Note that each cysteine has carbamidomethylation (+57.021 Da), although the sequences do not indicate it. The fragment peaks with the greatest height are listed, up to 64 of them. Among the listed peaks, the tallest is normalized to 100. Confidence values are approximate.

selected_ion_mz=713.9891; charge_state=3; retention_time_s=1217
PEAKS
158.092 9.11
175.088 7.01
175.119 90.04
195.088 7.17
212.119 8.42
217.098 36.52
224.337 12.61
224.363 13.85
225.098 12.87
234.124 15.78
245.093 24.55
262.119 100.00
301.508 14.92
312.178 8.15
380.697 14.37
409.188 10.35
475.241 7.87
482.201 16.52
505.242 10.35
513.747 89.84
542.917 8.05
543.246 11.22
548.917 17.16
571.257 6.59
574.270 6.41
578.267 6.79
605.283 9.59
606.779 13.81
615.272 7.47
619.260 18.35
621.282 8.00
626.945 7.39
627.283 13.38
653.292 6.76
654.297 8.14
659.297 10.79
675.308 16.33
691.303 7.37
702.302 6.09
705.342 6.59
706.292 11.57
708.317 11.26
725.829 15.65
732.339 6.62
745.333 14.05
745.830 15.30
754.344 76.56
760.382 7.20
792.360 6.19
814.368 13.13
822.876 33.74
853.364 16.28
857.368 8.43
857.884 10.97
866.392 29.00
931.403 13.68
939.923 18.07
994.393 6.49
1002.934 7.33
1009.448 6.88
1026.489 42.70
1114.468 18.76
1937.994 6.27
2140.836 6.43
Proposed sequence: FNFSHGTHADHEERYHR
Confidence: secure, 99%
Elemental formula: C93H126N32O28
Theoretical neutral mass: 2138.9419 Da
Share of listed intensity explained: 67%
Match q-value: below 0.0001
Protein: Pyruvate kinase (pyk, A0ABY6IF33)
Fragment annotation: y1 = 175.119, y2 = 312.178, y3 = 475.241, y5 = 760.382, y5++ = 380.697, y7 = 1026.489, y7++ = 513.747, y8++ = 571.257, y9++ = 606.779, y10++ = 675.308, y11++ = 725.829, y12++ = 754.344, y13++ = 822.876, y14++ = 866.392, y15++ = 939.923, b2 = 262.119, b3 = 409.188, b10 = 1114.468, y1-NH3 = 158.092, y12-H2O++ = 745.333, y12-NH3++ = 745.830, y14-NH3++ = 857.884, y15-NH3++ = 931.403, b2-NH3 = 245.093, b5-H2O = 615.272, a2 = 234.124, precursor-NH3+++ = 708.317, int. HG = 195.088, int. SH = 225.098

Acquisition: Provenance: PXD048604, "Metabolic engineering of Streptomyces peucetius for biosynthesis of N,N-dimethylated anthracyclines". The sample under study is from Streptomyces peucetius subsp. caesius. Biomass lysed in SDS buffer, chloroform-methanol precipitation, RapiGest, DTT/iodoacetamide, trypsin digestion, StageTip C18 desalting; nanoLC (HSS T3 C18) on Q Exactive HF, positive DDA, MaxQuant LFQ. The proteins had been digested by trypsin. Fragment spectra were generated by HCD and measured on Q Exactive HF.